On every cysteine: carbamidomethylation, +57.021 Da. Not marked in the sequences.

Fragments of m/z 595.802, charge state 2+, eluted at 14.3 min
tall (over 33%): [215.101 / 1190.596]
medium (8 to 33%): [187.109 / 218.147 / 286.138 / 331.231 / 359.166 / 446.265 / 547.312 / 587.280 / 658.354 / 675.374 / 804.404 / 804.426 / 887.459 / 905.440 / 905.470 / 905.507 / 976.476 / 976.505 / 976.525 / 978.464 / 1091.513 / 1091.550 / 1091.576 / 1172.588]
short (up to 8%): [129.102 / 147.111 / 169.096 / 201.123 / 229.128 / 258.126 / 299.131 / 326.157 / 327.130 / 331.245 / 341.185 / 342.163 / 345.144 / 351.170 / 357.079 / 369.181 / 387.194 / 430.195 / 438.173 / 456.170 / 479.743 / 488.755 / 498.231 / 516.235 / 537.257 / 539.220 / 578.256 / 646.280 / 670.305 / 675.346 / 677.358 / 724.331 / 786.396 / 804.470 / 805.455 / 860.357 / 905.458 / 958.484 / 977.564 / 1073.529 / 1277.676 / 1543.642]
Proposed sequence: VDATEQTDLAK, 99%
Modified residues: none | Molecular formula: C49H83N13O21 | Calculated mass: 1189.5826 Da | Matched intensity: 43% | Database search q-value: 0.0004 | Neutral mass: 1189.589 Da | Order not fixed by the main ion series: none
Identified fragments: y1-H2O (129.102) | y1 (147.111) | a2 (187.109) | y2-NH3 (201.123) | b2 (215.101) | y2 (218.147) | b3 (286.138) | y3 (331.231) | b4-H2O (369.181) | b4 (387.194) | int ATEQ (430.195) | y4 (446.265) | y9-H2O^2 (479.743) | y9^2 (488.755) | b5 (516.235) | y10-H2O^2 (537.257) | y5 (547.312) | p-NH3^2 (587.280) | y6-NH3 (658.354) | y6 (675.374) | y7-H2O (786.396) | y7 (804.404) | b8 (860.357) | y8-H2O (887.459) | y8 (905.458) | y9-H2O (958.484) | y9 (976.505) | y10-H2O (1073.529) | y10 (1091.513)

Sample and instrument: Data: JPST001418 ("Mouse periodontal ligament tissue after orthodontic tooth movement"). The biological source of the sample is Mus musculus. Experimental condition: strain: C57BL/6J; material: periodontal ligament, mesial side (compression); treatment: orthodontic tooth movement (Ni-Ti coil spring, 25 gf); time: 14 days. Digestion protease: trypsin. Instrument for these spectra: TripleTOF 5600.